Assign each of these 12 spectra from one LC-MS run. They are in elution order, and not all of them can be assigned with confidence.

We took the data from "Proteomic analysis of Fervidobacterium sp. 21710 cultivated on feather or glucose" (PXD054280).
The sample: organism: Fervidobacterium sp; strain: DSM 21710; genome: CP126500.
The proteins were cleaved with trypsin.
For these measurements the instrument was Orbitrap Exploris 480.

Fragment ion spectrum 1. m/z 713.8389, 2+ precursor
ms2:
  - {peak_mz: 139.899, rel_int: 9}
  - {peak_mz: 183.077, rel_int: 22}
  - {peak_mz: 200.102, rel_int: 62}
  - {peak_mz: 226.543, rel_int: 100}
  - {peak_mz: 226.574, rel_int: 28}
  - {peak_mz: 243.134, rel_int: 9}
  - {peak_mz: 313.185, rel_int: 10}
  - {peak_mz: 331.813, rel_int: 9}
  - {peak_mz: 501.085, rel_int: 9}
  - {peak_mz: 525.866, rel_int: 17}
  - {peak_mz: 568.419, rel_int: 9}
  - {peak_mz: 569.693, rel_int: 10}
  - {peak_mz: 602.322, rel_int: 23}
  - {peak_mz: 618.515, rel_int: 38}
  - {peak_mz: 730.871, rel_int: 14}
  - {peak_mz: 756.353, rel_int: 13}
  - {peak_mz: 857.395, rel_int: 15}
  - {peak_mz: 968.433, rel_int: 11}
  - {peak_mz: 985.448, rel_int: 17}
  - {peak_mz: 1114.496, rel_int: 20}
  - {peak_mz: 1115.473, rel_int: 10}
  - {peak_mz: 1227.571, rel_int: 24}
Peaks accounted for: 756.353 is y6 | 857.395 is y7 +T | 985.448 is y8 +Q | 1114.496 is y9 +E | 1227.571 is y10 +I | 200.102 is b2 +AQ | 313.185 is b3 +I | 968.433 is y8-NH3 | 183.077 is b2-NH3 | 243.134 is IE internal
Sequences that fit:
1) AQIEQTTSEYEK - 0.90
Formula: C60H95N15O25
Intensity explained: 42%
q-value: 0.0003

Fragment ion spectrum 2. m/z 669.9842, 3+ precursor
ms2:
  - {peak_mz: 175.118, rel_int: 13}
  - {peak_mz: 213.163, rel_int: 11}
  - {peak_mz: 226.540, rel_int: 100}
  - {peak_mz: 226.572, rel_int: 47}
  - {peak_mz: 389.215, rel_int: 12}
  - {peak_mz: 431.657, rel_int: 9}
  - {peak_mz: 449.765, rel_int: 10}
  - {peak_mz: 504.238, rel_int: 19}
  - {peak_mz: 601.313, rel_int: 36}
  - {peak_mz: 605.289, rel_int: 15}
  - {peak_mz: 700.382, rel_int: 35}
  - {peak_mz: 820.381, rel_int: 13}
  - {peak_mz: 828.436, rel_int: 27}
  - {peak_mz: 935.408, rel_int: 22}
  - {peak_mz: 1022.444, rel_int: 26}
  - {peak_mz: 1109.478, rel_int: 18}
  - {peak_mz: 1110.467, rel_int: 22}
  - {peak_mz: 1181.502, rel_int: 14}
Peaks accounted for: 175.118 is y1 +R | 389.215 is y3 +VD | 504.238 is y4 +D | 605.289 is y5 +T | 820.381 is y7 +TN | 935.408 is y8 +D | 1022.444 is y9 +S
Sequences that fit:
1) M[Oxidation]RELAVQAASDTNTDVDR - 0.90
Formula: C79H134N26O33S
Intensity explained: 27%
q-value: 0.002

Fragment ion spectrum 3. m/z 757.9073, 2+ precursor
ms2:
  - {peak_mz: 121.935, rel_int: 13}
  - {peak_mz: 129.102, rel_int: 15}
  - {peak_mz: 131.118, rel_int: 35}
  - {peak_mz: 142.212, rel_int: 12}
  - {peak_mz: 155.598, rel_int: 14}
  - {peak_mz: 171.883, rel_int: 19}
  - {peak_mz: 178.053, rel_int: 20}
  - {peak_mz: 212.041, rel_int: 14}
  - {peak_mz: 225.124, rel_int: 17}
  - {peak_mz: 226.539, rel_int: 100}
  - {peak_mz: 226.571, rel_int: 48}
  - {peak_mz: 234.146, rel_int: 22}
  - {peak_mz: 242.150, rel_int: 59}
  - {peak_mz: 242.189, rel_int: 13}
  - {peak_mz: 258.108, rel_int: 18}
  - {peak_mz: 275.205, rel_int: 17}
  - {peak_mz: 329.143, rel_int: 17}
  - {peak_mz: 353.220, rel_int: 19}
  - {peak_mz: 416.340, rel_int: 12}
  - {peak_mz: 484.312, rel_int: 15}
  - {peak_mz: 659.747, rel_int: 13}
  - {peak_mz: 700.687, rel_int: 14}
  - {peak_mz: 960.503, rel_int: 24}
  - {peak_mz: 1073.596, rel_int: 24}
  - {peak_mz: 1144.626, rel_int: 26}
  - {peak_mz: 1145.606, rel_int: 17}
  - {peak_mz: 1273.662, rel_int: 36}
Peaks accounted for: 234.146 is y2 +SK | 960.503 is y8 | 1073.596 is y9 +L | 1144.626 is y10 +A | 1273.662 is y11 +E | 242.150 is b2 +IQ | 129.102 is y1-H2O | 225.124 is b2-NH3
Sequences that fit:
1) IQEALENEQLLSK - 0.90
Formula: C65H111N17O24
Intensity explained: 34%
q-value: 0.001
From protein: Redox-regulated ATPase YchF (ychF, A0A7V4NGM7)

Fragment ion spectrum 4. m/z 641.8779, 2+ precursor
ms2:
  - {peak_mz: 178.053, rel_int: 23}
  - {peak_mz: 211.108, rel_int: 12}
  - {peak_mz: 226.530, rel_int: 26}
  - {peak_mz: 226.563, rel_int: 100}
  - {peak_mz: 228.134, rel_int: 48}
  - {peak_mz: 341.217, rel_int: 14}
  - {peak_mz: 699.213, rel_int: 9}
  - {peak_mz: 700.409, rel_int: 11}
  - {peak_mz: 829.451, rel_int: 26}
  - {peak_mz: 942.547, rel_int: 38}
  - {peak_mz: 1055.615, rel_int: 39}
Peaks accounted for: 700.409 is y7 | 829.451 is y8 +E | 1055.615 is y10 +II | 228.134 is b2 +VQ | 341.217 is b3 +I | 211.108 is b2-NH3
Sequences that fit:
1) VQIIENAVAVAR - 0.90
Formula: C56H99N17O17
Intensity explained: 44%
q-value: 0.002

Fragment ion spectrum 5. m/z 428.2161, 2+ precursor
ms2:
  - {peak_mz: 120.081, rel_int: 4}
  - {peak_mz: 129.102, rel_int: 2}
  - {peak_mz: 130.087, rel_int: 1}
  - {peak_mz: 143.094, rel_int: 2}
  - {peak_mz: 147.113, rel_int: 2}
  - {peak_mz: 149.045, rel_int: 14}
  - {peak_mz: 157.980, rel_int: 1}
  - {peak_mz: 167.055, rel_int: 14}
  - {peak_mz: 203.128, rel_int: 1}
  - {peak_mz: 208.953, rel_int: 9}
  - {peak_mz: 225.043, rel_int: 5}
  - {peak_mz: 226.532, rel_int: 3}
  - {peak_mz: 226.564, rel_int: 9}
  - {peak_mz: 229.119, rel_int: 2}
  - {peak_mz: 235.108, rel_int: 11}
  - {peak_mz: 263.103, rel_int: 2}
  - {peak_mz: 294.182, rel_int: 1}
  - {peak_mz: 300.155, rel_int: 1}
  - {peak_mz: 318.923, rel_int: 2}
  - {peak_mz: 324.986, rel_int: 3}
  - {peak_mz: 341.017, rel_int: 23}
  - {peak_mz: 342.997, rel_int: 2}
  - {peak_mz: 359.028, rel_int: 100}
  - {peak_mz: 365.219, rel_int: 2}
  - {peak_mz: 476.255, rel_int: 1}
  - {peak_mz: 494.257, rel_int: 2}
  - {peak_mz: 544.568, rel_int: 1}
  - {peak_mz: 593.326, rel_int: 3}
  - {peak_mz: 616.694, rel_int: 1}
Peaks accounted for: 147.113 is y1 +K | 294.182 is y2 +F | 365.219 is y3 +A | 494.257 is y4 +E | 593.326 is y5 +V | 263.103 is b2 +DF | 129.102 is y1-H2O | 130.087 is y1-NH3 | 476.255 is y4-H2O | 235.108 is a2 | 120.081 is imm F
Sequences that fit:
1) DFVEAFK - 0.90
Formula: C41H58N8O12
Intensity explained: 14%
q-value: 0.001

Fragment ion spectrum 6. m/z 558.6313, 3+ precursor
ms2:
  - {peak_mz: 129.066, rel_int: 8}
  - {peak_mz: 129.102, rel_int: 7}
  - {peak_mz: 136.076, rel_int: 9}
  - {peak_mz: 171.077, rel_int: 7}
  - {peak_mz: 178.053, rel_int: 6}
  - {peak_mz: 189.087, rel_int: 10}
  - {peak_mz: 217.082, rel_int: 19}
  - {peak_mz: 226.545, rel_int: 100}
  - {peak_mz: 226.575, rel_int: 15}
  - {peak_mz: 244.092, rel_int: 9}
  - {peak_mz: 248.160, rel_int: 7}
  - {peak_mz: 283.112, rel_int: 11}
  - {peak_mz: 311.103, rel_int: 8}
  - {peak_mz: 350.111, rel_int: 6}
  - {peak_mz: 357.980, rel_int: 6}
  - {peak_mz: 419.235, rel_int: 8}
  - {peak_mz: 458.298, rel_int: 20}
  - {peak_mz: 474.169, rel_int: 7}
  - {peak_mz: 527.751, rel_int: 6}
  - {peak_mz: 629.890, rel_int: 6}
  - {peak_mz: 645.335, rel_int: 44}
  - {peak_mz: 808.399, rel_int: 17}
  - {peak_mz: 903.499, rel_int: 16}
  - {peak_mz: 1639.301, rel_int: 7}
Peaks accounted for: 248.160 is y2 +TK | 458.298 is y4 +PL | 903.499 is y8 | 217.082 is b2 +TD | 129.102 is y1-H2O | 189.087 is a2
Sequences that fit:
1) TDVNELVMAKDPLTK - 0.90
Formula: C72H124N18O25S
Intensity explained: 22%
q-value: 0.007
From protein: Sugar ABC transporter substrate-binding protein (JM64_02025, A0A172T1T5)

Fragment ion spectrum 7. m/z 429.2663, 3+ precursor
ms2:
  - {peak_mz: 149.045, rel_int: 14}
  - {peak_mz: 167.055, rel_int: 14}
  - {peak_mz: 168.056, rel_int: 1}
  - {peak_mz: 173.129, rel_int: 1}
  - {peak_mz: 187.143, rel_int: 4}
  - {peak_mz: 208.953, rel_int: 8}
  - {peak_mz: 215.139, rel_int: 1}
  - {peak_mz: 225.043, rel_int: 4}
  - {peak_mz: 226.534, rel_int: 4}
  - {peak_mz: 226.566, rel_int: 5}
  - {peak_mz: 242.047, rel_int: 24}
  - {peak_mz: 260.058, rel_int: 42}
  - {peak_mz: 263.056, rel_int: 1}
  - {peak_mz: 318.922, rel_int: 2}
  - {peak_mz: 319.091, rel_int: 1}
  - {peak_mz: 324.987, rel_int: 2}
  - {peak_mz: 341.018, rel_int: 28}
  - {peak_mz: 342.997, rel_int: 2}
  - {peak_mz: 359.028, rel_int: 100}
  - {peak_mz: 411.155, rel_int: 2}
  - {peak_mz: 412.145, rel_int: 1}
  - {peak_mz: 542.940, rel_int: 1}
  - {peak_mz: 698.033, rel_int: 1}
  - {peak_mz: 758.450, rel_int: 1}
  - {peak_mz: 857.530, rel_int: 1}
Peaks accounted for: 758.450 is y6 | 857.530 is y7 +V | 215.139 is b2 +TL | 187.143 is a2
Sequences that fit:
1) TLITVDLLNRK - 0.90
Formula: C57H104N16O17
Intensity explained: 3%
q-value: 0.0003
From protein: Peptidyl-prolyl cis-trans isomerase (ENT78_05080, A0A7V4KD99)

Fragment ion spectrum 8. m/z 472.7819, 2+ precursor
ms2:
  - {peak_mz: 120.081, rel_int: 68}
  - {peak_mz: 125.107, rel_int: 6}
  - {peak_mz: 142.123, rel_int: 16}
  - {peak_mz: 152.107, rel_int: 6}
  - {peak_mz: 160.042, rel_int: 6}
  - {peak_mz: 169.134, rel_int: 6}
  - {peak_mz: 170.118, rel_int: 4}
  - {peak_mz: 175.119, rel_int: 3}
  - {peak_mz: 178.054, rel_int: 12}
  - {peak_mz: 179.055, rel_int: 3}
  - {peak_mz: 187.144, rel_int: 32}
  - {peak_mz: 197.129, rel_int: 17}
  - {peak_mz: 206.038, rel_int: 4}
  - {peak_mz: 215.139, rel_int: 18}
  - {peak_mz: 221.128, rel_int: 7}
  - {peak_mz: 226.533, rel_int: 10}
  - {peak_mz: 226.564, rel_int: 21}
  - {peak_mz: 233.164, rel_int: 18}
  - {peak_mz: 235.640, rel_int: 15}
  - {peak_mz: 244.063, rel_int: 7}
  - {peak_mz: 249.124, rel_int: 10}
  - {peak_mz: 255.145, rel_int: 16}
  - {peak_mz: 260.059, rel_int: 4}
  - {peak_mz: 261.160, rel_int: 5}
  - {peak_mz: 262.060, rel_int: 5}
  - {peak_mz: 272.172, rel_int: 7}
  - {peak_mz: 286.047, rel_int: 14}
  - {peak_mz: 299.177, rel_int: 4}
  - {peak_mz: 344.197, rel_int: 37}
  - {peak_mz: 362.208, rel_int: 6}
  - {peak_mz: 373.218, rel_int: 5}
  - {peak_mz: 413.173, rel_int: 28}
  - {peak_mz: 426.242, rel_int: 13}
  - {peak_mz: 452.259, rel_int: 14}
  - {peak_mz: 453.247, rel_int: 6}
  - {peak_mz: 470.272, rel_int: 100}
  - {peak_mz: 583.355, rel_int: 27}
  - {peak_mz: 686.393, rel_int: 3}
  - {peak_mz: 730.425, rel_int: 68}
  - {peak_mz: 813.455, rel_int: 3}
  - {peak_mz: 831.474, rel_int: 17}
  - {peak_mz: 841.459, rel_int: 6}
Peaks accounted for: 175.119 is y1 +R | 272.172 is y2 +P | 373.218 is y3 +T | 470.272 is y4 +P | 235.640 is y4++ | 583.355 is y5 +L | 730.425 is y6 +F | 831.474 is y7 +T | 215.139 is b2 +LT | 362.208 is b3 +F | 255.145 is y2-NH3 | 452.259 is y4-H2O | 453.247 is y4-NH3 | 813.455 is y7-H2O | 197.129 is b2-H2O | 344.197 is b3-H2O | 187.144 is a2 | 221.128 is TF-CO internal | 233.164 is FL-CO internal | 249.124 is TF internal | 261.160 is FL internal | 120.081 is imm F
Sequences that fit:
1) LTFLPTPR - 0.99
Formula: C45H73N11O11
Intensity explained: 74%
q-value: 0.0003
From protein: Type I pullulanase (pulA, A0A7V4KEW2)

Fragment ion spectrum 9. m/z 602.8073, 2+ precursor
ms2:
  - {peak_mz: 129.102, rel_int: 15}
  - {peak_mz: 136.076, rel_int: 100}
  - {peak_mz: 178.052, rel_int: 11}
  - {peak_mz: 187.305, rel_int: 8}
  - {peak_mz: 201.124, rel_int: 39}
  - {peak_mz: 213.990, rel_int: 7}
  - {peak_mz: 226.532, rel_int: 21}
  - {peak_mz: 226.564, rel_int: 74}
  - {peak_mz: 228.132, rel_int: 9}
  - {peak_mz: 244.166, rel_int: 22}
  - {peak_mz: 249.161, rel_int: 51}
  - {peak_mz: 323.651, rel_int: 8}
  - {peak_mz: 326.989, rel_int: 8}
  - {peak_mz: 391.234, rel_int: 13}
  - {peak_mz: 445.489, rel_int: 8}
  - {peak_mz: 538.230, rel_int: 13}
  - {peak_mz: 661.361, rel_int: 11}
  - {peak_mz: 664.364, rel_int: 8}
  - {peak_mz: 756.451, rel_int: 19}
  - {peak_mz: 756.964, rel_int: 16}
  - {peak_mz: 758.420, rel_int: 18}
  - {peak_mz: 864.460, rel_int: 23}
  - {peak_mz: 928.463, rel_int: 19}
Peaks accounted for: 244.166 is y2 +PK | 391.234 is y3 +F | 928.463 is y8 | 538.230 is b5 | 129.102 is y1-H2O | 864.460 is y8-CH4SO | 249.161 is a2 | 228.132 is LGG internal | 136.076 is imm Y
Sequences that fit:
1) YLGGM[Oxidation]YIFPK - 0.90
Formula: C59H85N11O14S
Intensity explained: 51%
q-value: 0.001

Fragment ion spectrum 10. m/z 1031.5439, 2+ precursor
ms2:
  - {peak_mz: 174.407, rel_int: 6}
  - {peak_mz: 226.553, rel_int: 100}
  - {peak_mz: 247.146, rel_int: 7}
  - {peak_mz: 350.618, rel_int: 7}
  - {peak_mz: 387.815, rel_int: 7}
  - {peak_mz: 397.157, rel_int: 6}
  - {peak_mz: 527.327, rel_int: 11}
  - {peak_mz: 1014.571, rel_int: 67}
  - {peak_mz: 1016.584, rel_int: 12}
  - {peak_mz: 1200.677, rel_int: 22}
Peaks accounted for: 527.327 is y5 | 1014.571 is y9 | 1200.677 is y11 +SV | 247.146 is b2 +FV
Sequences that fit:
1) FVIDNC[Carbamidomethyl]ISVPVYQPVGVR - 0.60

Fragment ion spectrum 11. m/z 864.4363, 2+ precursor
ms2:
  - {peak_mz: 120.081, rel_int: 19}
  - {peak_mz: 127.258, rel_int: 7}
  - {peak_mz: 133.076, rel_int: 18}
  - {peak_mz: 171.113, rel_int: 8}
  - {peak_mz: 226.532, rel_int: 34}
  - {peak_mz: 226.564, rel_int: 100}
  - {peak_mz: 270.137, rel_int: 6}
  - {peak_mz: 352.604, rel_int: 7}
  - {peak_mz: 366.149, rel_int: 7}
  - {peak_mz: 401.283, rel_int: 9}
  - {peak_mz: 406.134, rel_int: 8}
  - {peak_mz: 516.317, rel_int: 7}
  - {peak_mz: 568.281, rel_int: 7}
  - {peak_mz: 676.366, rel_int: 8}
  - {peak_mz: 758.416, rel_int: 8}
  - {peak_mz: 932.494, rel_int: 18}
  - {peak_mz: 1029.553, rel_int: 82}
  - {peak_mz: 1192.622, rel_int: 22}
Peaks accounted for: 401.283 is y3 +LLR | 516.317 is y4 +D | 932.494 is y8 | 1029.553 is y9 +P | 1192.622 is y10 +Y | 171.113 is b2 +VA | 366.149 is FAM[Oxidation] internal | 120.081 is imm F
Sequences that fit:
1) VAFAM[Oxidation]YPTSIDDLLR - 0.90
Formula: C78H122N18O24S
Intensity explained: 46%
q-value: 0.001

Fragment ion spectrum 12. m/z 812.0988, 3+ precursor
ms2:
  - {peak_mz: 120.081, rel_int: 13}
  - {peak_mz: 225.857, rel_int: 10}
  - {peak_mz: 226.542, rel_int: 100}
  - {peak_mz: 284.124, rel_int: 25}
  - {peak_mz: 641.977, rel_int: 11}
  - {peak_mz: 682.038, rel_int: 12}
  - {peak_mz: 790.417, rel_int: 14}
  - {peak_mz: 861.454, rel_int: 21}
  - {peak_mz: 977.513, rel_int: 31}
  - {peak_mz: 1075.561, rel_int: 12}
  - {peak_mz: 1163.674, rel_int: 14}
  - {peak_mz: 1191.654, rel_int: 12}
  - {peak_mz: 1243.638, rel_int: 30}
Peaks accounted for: 790.417 is y7 | 861.454 is y8 +A | 1075.561 is y10 +DV | 1243.638 is y12 +PA | 977.513 is b9 | 1191.654 is b11 +LT | 284.124 is PAD internal | 120.081 is imm F
Sequences that fit:
1) ARPFLFSTGLTPADVAAC[Carbamidomethyl]LEAVK - 0.60